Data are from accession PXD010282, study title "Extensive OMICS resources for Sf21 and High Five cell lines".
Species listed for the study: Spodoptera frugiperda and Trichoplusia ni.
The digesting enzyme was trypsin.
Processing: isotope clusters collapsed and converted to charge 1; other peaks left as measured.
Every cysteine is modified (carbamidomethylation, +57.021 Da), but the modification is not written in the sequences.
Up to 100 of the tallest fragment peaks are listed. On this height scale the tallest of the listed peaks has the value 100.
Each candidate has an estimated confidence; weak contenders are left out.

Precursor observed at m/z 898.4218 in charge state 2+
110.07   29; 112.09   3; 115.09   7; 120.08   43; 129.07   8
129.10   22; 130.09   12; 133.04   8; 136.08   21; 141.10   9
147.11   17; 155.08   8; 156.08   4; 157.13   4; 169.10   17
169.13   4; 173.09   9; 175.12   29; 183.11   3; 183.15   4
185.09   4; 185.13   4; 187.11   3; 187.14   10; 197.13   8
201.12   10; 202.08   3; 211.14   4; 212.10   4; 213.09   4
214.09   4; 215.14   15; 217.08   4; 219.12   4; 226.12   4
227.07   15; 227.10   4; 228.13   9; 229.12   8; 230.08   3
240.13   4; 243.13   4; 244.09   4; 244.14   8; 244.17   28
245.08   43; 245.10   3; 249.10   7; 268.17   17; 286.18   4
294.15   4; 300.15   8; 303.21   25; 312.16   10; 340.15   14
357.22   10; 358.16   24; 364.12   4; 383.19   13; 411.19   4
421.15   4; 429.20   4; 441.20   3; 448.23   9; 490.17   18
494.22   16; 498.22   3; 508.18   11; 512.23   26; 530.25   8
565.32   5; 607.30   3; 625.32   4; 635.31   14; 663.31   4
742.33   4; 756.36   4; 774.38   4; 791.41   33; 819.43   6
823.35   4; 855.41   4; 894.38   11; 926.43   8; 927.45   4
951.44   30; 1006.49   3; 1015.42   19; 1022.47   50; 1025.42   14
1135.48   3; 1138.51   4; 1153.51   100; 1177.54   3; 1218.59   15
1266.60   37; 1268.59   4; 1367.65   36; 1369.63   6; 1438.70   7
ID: EDLATIMACPEFDRK
Estimated probability: 0.99
Close rivals: -
Molecular formula: C76H122N20O26S2; Mass error: +0.6 ppm; Explained intensity: 58%; Observed mass: 1794.829 Da
Assigned peaks: {"147.11": "y1", "303.21": "y2", "565.32": "y4", "791.41": "y6", "951.44": "y7", "1022.47": "y8", "1153.51": "y9", "1266.60": "y10", "1367.65": "y11", "1438.70": "y12", "245.08": "b2", "358.16": "b3", "429.20": "b4", "530.25": "b5", "774.38": "b7", "129.10": "y1-H2O", "130.09": "y1-NH3", "227.07": "b2-H2O", "340.15": "b3-H2O", "411.19": "b4-H2O", "512.23": "b5-H2O", "625.32": "b6-H2O", "756.36": "b7-H2O", "217.08": "a2", "155.08": "internal AT-H2O", "157.13": "internal LA-CO", "173.09": "internal AT", "185.13": "internal LA", "187.14": "internal TI-CO", "197.13": "internal TI-H2O", "201.12": "internal DL-CO", "215.14": "internal TI", "227.10": "internal PE", "229.12": "internal DL", "268.17": "internal LAT-H2O", "286.18": "internal LAT", "112.09": "R-NH3 immonium", "120.08": "F immonium", "133.04": "C(cam) immonium"}